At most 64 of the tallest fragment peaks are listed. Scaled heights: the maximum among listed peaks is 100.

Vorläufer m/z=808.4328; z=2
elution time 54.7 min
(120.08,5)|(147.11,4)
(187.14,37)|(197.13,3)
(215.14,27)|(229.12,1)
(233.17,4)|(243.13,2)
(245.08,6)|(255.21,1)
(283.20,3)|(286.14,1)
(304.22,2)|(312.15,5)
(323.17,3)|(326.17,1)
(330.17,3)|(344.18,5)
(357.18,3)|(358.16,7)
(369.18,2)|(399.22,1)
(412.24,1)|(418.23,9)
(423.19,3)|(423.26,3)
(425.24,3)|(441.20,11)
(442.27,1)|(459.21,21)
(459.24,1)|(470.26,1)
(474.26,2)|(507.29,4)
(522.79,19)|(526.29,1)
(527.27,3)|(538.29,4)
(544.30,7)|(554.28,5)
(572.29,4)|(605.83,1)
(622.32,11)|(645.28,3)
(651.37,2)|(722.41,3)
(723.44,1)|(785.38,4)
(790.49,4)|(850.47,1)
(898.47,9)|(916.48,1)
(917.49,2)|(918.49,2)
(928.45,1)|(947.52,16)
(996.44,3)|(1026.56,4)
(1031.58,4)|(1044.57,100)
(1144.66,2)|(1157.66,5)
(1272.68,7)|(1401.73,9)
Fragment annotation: 147.11 y1 +K; 423.26 y3 +YL; 538.29 y4 +D; 651.37 y5 +L; 722.41 y6 +A; 850.47 y7 +Q; 947.52 y8 +P; 474.26 y8^2; 1044.57 y9 +P; 522.79 y9^2; 1157.66 y10 +L; 1272.68 y11 +D; 1401.73 y12 +E; 215.14 b2 +TL; 344.18 b3 +E; 459.21 b4 +D; 572.29 b5 +L; 1026.56 y9-H2O; 197.13 b2-H2O; 326.17 b3-H2O; 441.20 b4-H2O; 554.28 b5-H2O; 187.14 a2; 544.30 a5; 229.12 internal DL; 243.13 internal LE; 245.08 internal ED; 323.17 internal PPQ; 358.16 internal LED; 507.29 internal PPQAL; 622.32 internal PPQALD
ID: TLEDLPPQALDYLK 99%
Elemental formula: C74H118N16O24; Theoretical neutral mass: 1614.8505 Da; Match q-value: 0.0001; Protein: Adenylosuccinate synthetase (purA, P73290); Protein positions: 386-399; Neutral mass: 1614.851 Da; Residues the ladder does not order: T1-L2, Y12-L13

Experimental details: Sample: Synechocystis sp. PCC 6803 substr. GT-I. The sample: strain: PCC 6803 substrain GT-I; material: cells; medium: BG-11; setting: turbidostat photobioreactor, artificial day-night light regime, 7% CO2. The protease used was trypsin. Which instrument and fragmentation? Q Exactive HF and HCD.